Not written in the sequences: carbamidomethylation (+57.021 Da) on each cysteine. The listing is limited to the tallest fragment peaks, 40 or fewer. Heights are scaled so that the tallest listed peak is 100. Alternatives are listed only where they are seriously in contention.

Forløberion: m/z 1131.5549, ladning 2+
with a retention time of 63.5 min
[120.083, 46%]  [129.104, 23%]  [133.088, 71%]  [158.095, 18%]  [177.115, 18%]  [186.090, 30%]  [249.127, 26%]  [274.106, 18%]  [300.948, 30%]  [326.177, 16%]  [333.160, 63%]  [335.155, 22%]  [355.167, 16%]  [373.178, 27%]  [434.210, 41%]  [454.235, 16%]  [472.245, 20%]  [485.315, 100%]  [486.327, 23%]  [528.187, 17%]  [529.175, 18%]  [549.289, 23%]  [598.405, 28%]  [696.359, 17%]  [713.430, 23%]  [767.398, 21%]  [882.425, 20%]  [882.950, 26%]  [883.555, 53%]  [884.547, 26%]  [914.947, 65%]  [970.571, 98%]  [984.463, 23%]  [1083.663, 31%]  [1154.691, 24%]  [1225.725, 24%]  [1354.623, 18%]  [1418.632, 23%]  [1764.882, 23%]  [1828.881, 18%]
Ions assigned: {"120.083": "imm F", "158.095": "a2", "186.090": "b2", "333.160": "b3", "335.155": "y2", "434.210": "b4", "549.289": "y4", "696.359": "y5", "767.398": "y6", "882.425": "y7", "882.950": "y15-CH4SO 2+", "914.947": "y15 2+", "1354.623": "y11-CH4SO", "1418.632": "y11", "1764.882": "y15-CH4SO", "1828.881": "y15"}
Leading candidate: NAFTPLTVM(+15.99)EM(+15.99)IDAFTICR
Match confidence: confident
Formula: C98H156N24O31S3
Bond coverage: 9 of 18

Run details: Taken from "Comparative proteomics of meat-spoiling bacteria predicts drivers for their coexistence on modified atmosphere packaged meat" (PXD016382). Sample conditions: material: bacterial cells; medium: meat simulation medium; time: exponential growth phase. Peptides were produced with trypsin as the protease. Instrument: Q Exactive HF-X (fragmentation by HCD).